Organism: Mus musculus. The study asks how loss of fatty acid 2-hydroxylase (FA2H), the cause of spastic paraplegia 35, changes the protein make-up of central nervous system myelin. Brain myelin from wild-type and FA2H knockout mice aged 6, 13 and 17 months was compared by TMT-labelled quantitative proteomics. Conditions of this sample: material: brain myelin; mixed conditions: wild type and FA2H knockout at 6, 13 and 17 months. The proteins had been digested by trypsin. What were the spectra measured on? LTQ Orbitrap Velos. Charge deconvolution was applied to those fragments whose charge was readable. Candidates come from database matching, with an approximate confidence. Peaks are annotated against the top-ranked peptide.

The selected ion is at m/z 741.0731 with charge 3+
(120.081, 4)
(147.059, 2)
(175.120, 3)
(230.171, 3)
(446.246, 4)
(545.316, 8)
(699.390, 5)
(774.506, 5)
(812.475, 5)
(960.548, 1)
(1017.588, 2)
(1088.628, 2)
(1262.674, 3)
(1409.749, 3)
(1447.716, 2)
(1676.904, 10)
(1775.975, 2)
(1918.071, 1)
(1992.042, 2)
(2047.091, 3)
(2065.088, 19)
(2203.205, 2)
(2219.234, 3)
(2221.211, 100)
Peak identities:
y1 175.120
y4 774.506
y7 1017.588
y8 1088.628
y9 1262.674
y10 1409.749
y13 1676.904
y14 1775.975
b2 446.246
b3 545.316
b5 699.390
b6 812.475
b12 1447.716
b14 1918.071
b15 2047.091
precursor 2221.211
imm. F 120.081
cleaved tag 230.171
Rank 1: [+229.1629]-SEVPGIFC[+71.0371]AGADLK[+229.1629]ER (0.99)
Precursor mass error: -0.2 ppm
Explained intensity: 85%
Species: Mus musculus
Stretches of unproven order: S1-E2, P4-G5, G10-D12, L13-K14